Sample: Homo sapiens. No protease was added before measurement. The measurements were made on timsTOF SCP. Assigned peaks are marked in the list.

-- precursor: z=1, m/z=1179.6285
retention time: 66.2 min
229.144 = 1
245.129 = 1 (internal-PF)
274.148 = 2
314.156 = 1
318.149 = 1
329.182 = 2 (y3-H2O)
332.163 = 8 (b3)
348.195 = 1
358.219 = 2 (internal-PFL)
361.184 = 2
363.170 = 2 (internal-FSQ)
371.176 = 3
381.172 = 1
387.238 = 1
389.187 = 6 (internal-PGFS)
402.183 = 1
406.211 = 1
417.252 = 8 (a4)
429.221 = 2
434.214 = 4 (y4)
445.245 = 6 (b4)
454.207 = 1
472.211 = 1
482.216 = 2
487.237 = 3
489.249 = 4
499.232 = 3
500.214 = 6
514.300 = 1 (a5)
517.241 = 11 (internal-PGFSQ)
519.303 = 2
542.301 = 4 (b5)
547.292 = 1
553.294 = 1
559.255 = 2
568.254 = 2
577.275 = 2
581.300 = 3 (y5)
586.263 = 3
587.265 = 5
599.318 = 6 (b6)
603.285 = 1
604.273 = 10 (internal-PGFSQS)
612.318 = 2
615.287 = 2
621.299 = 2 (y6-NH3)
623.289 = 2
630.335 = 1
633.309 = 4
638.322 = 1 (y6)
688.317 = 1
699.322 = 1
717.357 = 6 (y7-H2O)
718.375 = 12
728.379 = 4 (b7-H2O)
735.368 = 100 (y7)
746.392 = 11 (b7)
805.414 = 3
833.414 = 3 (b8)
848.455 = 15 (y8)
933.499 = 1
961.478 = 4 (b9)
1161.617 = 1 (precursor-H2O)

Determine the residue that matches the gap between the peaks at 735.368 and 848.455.
Between the peaks lies a gap of 113.087, matching leucine or isoleucine (L/I), for which the residue mass is 113.084.

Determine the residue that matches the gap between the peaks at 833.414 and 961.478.
Taking the difference yields 128.064, in agreement with glutamine (Q), residue mass 128.059.

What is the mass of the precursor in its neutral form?
M = (m/z − 1.00728) × 1 = 1178.621 Da.

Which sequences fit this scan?
SPFLPGFSQSL (very strong, 99%)

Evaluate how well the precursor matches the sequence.
The computed m/z is 1179.6045; the error is therefore +20.4 ppm.

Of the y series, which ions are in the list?
y4, y5, y6, y7 and y8.

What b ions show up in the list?
b3, b4, b5, b6, b7, b8 and b9.